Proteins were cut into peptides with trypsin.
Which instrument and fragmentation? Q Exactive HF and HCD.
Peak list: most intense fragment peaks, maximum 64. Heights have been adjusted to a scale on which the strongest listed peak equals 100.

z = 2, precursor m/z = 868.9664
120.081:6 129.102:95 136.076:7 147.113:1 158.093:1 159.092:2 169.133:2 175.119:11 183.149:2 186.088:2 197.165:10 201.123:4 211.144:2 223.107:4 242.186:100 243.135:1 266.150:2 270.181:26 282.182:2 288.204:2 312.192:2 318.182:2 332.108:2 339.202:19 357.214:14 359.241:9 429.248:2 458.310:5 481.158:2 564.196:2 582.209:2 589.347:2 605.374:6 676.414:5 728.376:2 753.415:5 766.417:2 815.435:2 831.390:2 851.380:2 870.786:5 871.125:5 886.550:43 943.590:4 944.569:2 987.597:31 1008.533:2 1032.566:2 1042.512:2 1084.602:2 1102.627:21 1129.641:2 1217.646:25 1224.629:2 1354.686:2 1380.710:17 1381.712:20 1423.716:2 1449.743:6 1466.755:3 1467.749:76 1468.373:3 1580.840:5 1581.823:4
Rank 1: (cam)-VISYDDTPLAFVALR (confidence 80%)
Precursor neutral mass: 1735.918 Da
Peak identities:
F immonium 120.081
a1 129.102
Y immonium 136.076
y1-NH3 158.093
y1 175.119
int(PL-CO) 183.149
int(IS) 201.123
int(PL) 211.144
a2 242.186
b2 270.181
int(PLA) 282.182
y2 288.204
int(TPL) 312.192
int(AFV) 318.182
int(DDT) 332.108
b3-H2O 339.202
b3 357.214
y3 359.241
int(PLAF) 429.248
y4 458.310
int(SYDD) 481.158
y5 605.374
y6 676.414
b7 851.380
y8 886.550
y9 987.597
y10 1102.627
y11 1217.646
y12 1380.710
y12 isotope 1381.712
b13 1449.743
y13 1467.749
y14 1580.840